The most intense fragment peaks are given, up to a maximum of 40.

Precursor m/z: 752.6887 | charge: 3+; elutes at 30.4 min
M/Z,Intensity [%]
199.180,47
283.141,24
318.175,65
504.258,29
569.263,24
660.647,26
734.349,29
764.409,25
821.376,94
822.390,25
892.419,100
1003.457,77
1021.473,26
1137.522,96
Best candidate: LLERDHEEDVQASTEWGNK
Estimated confidence: 70%
Also possible: LLERDHEEDVQSATEWGNK (20%)
More than one sequence is compatible with the scan.
Observed mass: 2255.044 Da
Identified fragments (first sequence): 318.175 (y3+) | 504.258 (y4+) | 734.349 (y6+) | 821.376 (y7+) | 892.419 (y8+) | 764.409 (b6+) | 1137.522 (b9+) | 569.263 (b9++) | 1003.457 (y9-NH3+) | 199.180 (a2+)

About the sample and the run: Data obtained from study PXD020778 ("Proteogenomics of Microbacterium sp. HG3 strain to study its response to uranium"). This sample is of Microbacterium sp. origin. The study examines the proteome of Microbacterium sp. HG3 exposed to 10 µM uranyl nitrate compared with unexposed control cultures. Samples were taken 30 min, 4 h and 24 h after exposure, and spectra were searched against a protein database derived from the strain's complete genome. Sample conditions: strain: HG3. The digesting enzyme was trypsin. Run on Q Exactive HF.